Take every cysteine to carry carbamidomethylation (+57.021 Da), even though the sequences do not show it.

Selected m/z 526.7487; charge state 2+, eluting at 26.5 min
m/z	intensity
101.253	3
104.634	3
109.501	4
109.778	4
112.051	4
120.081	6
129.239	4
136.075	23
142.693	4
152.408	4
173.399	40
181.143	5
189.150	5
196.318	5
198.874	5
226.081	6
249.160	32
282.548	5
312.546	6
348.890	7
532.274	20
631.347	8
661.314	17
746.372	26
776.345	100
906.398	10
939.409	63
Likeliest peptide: IYDEIRDE, firm
PTMs: none
Molecular formula: C45H69N11O18
Calculated mass: 1051.4822 Da
Mass error: +0.6 ppm
Protein match: Uncharacterized protein (FEAC_07730, A0A0D8FWN4)
Position in protein: 294-301
Species: Ferrimicrobium acidiphilum
Precursor neutral mass: 1051.483 Da
Stretches of unproven order: I5-E8
Fragment annotation:
Imm-Y	136.075
a2	249.160
y4	532.274
y5	661.314
y6	776.345
y7	939.409

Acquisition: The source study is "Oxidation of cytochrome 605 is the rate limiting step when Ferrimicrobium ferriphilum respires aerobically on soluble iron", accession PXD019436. Sample origin: Ferrimicrobium acidiphilum DSM 19497. The sample: run type: fraction series; strain: DSM 19497; material: cells; fraction: basic reverse phase fraction 02. The proteins had been digested by trypsin. MS/MS on Orbitrap Fusion, fragmentation by HCD.